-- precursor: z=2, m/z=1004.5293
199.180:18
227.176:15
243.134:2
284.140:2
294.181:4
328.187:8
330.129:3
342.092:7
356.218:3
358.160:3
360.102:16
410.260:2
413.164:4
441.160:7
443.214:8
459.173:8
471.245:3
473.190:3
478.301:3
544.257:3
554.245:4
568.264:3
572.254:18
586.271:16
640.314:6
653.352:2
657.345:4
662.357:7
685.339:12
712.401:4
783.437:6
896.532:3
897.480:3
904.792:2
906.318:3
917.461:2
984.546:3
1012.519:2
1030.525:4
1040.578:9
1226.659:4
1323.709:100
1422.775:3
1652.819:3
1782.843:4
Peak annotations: 294.181 (y2 +FK); 478.301 (y4 +AL); 712.401 (y6 +SF); 783.437 (y7 +A); 896.532 (y8 +L); 1040.578 (y10 +GS); 1226.659 (y11 +W); 1323.709 (y12 +P); 662.357 (y12++); 1422.775 (y13 +V); 1652.819 (y15 +DD); 227.176 (b2 +LI); 356.218 (b3 +E); 471.245 (b4 +D); 586.271 (b5 +D); 685.339 (b6 +V); 653.352 (y12-H2O++); 568.264 (b5-H2O); 199.180 (a2); 657.345 (a6); 243.134 (int. IE); 284.140 (int. PW); 330.129 (int. DDV); 342.092 (int. EDD-H2O); 358.160 (int. IED); 360.102 (int. EDD); 459.173 (int. EDDV); 473.190 (int. IEDD)
Likeliest peptide: LIEDDVPWGSLASFALFK
Certainty: very strong, 99%
Monoisotopic mass: 2007.0353 Da
Precursor error: +4.3 ppm
Cleavages seen: 12 of 17
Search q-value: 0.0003
Precursor neutral mass: 2007.044 Da
Residues whose order the peaks leave open: G9-S10, S13-F14, A15-L16, F17-K18

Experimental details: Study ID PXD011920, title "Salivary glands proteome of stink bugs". Salivary glands of four mature females per species dissected, sonicated in extraction buffer, centrifuged; reduced, alkylated, 2D Clean-Up Kit, in-solution trypsin digestion; nanoLC-ESI Q Exactive Plus, positive mode. Sample conditions: material: salivary glands (mature females); extract: soluble protein, trypsin digest. Protease used: trypsin. Mass spectrometer used: Q Exactive Plus.